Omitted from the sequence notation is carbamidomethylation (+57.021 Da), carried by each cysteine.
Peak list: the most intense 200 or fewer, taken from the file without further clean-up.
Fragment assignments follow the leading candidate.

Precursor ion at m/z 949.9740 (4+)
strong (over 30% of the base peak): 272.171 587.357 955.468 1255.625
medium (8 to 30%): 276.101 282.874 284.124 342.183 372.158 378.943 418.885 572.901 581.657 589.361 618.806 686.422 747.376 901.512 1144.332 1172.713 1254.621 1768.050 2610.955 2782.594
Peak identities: 284.124 is int ADP | 342.183 is int PMI | 587.357 is y5 | 618.806 is b11-H2O^2 | 686.422 is y6 | 901.512 is y8 | 955.468 is b8 | 1254.621 is b11
Peptide call: QTRPAQSWLADPDAMEQGETPLTMLQSQVPMIVK, 0.60; else something else, 0.40
Precursor neutral mass: 3795.867 Da

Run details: Sample from Sparus aurata. The sample: material: skin mucus; treatment: hypoxia. The peptides result from digestion with trypsin. What were the spectra measured on? Q Exactive.